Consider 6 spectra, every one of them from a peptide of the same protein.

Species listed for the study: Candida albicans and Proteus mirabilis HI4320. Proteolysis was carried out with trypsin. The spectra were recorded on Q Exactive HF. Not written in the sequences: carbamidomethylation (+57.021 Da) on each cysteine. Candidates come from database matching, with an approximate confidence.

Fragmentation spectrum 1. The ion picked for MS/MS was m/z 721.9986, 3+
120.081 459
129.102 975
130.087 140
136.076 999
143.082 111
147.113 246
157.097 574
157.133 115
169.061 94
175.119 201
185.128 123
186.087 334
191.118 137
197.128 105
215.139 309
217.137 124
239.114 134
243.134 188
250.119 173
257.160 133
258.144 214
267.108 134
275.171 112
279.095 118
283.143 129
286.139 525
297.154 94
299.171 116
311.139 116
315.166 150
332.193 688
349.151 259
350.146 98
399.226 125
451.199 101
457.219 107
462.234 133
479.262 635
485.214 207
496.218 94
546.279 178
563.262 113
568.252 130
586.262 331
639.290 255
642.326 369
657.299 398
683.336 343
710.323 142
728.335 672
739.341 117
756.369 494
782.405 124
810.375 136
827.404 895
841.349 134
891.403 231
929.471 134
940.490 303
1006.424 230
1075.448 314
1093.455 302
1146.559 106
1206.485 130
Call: AFEHTAAYDSMIANYFGQK [0.99]
Peak identities: imm(F) (120.081); y1-H2O (129.102); y1-NH3 (130.087); imm(Y) (136.076); internal-AA (143.082); y1 (147.113); internal-IA-CO (157.133); internal-IA (185.128); internal-AN (186.087); a2 (191.118); internal-HT (239.114); y2-H2O (257.160); y2-NH3 (258.144); internal-EH (267.108); y2 (275.171); internal-YD (279.095); internal-YF-CO (283.143); internal-IAN (299.171); internal-YF (311.139); y3-NH3 (315.166); y3 (332.193); internal-ANY (349.151); a4 (457.219); y4-NH3 (462.234); y4 (479.262); b4 (485.214); internal-ANYF (496.218); b5-H2O (568.252); b5 (586.262); b6-H2O (639.290); y5 (642.326); b6 (657.299); b7-H2O (710.323); b7 (728.335); y6-NH3 (739.341); y6 (756.369); y7-NH3 (810.375); y7 (827.404); b8 (891.403); y8 (940.490); b9 (1006.424); b10-H2O (1075.448); b10 (1093.455); b11-H2O (1206.485)
Looks chimeric with: GVEIIGVSM(ox)DSEFVHNAWR (3+, m/z 721.35): b2 (157.097); y1 (175.119); b3 (286.139); b4 (399.226); y4 (546.279); y5 (683.336); y6 (782.405); y7 (929.471)

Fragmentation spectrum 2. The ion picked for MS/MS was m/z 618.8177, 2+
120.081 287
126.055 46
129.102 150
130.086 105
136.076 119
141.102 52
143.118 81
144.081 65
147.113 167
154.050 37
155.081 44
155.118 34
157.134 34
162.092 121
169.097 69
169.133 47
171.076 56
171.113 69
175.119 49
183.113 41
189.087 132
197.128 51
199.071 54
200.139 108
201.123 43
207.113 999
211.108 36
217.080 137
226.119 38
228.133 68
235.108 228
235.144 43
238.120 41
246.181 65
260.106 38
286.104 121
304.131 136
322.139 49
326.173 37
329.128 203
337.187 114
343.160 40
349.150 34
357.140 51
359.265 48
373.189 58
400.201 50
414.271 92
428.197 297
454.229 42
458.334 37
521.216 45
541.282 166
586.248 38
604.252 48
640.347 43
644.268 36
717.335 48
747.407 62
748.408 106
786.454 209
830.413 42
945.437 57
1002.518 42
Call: SFSEPACVIVK [0.99]
Peak identities: imm(F) (120.081); y1-H2O (129.102); y1-NH3 (130.086); y1 (147.113); a2 (207.113); b2 (235.108); y2 (246.181); b3-H2O (304.131); b3 (322.139); internal-PAC (329.128); y3 (359.265); internal-CVI (373.189); internal-PACV (428.197); y4 (458.334); internal-PACVI (541.282); internal-PACVIV (640.347); y7 (786.454)

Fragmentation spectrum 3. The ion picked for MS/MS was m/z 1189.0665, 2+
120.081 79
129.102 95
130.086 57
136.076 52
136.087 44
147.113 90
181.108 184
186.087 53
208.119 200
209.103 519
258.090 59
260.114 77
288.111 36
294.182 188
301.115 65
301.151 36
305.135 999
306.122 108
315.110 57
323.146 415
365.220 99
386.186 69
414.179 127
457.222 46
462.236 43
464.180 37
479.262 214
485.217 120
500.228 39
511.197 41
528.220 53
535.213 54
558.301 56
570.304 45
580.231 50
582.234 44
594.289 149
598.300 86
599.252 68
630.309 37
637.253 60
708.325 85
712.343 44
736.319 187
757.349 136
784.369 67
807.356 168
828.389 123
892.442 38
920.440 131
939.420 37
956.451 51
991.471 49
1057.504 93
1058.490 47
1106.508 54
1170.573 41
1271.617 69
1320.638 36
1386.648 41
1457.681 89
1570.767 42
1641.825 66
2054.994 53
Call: HANPCGVAIADTLTQAYDNAFK [0.99]
Peak identities: imm(F) (120.081); y1-H2O (129.102); y1-NH3 (130.086); imm(Y) (136.076); y1 (147.113); a2 (181.108); internal-AN (186.087); b2 (209.103); internal-PC (258.090); y2 (294.182); internal-DNA (301.115); internal-TQA (301.151); b3-H2O (305.135); b3-NH3 (306.122); internal-PCG (315.110); b3 (323.146); y3 (365.220); internal-PCGV (414.179); y4-NH3 (462.236); internal-AYDN (464.180); y4 (479.262); internal-PCGVA (485.217); b5 (580.231); y5 (594.289); internal-PCGVAI (598.300); b6 (637.253); a7 (708.325); b7 (736.319); y6 (757.349); b8 (807.356); y7 (828.389); a9 (892.442); b9 (920.440); y8-NH3 (939.420); y8 (956.451); b10 (991.471); y9 (1057.504); b11 (1106.508); y10 (1170.573); y11 (1271.617); b13 (1320.638); y12 (1386.648); y13 (1457.681); y14 (1570.767); y15 (1641.825); y19 (2054.994)

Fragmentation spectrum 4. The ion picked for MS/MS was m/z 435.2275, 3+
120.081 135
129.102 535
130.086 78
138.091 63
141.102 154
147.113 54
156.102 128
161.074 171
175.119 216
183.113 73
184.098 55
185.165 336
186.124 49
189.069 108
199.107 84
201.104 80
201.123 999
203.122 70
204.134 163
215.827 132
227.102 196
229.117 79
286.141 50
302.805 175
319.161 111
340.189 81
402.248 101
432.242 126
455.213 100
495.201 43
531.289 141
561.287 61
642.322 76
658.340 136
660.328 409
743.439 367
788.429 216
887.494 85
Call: DLGMVKEENLR [0.99]
Peak identities: y1 (175.119); a2 (201.123); b2 (229.117); b3 (286.141); y3 (402.248); y4 (531.289); y5-H2O (642.322); y5 (660.328); y6 (788.429); y7 (887.494)

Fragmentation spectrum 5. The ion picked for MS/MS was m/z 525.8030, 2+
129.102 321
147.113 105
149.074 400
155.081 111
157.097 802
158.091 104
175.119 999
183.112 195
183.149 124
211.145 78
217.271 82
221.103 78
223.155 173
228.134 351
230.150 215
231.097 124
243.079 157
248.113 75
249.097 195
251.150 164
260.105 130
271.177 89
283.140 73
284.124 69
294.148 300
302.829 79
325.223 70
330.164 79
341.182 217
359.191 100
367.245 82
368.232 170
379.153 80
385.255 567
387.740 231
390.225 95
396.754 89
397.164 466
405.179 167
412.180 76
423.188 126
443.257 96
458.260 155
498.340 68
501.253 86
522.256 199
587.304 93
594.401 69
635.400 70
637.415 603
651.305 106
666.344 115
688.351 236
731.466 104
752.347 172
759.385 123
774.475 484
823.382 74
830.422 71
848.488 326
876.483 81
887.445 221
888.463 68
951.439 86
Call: MQHLRPIR [0.98]
Peak identities: y1-NH3 (158.091); y1 (175.119); b2-NH3 (243.079); b2 (260.105); y3-H2O (367.245); y3-NH3 (368.232); b3-H2O (379.153); y3 (385.255); y6-NH3 2+ (387.740); b3 (397.164); y5-NH3 (637.415); b5 (666.344); y6-NH3 (774.475); a7 (848.488); b7 (876.483)
Looks chimeric with: VGAATEVEM(ox)K (2+, m/z 525.76): y1 (147.113); b2 (157.097); b3 (228.134); y2 (294.148); y3 (423.188); y4 (522.256); y6 (752.347); y7 (823.382); y9 (951.439)

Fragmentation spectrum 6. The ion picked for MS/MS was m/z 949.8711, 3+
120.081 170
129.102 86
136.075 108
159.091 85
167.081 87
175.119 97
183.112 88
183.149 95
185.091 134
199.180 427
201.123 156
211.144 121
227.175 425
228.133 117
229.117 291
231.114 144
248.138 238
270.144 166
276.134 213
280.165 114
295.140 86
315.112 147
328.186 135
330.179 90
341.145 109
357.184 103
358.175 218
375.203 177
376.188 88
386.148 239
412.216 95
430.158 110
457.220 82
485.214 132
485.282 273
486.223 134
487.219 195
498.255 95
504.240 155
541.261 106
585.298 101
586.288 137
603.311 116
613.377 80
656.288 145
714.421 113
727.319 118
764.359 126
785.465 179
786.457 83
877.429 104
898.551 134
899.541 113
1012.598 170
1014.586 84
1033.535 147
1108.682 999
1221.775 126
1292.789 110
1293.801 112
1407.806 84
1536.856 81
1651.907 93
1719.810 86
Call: QFVEVIIAPSINEDALPILATKPNVR [0.99]
Peak identities: imm(F) (120.081); internal-PS-H2O (167.081); y1 (175.119); internal-SI-H2O (183.112); internal-LP-CO (183.149); internal-PS (185.091); internal-II-CO (199.180); internal-SI (201.123); internal-LP (211.144); internal-II (227.175); internal-IN (228.133); internal-VE (229.117); a2 (248.138); b2 (276.134); internal-VEV (328.186); b3-NH3 (358.175); b3 (375.203); internal-FVE (376.188); internal-PSIN (412.216); internal-NEDA (430.158); y4 (485.282); b4-NH3 (487.219); b4 (504.240); internal-PSINE (541.261); b5-H2O (585.298); b5-NH3 (586.288); b5 (603.311); y5 (613.377); internal-PSINED (656.288); y6 (714.421); y7 (785.465); y8 (898.551); y10 (1108.682); y11 (1221.775); y12 (1292.789); y12 isotope (1293.801); y13 (1407.806); y14 (1536.856)

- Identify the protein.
  Bifunctional purine biosynthesis protein PurH (purH, B4EYT2, Proteus mirabilis).

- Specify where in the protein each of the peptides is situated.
  MQHLRPIR (1-8), AFEHTAAYDSMIANYFGQK (179-197), SFSEPACVIVK (277-287), HANPCGVAIADTLTQAYDNAFK (288-309), QFVEVIIAPSINEDALPILATKPNVR (338-363), DLGMVKEENLR (392-402).

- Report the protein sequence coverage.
  97 of 529 residues covered (18%).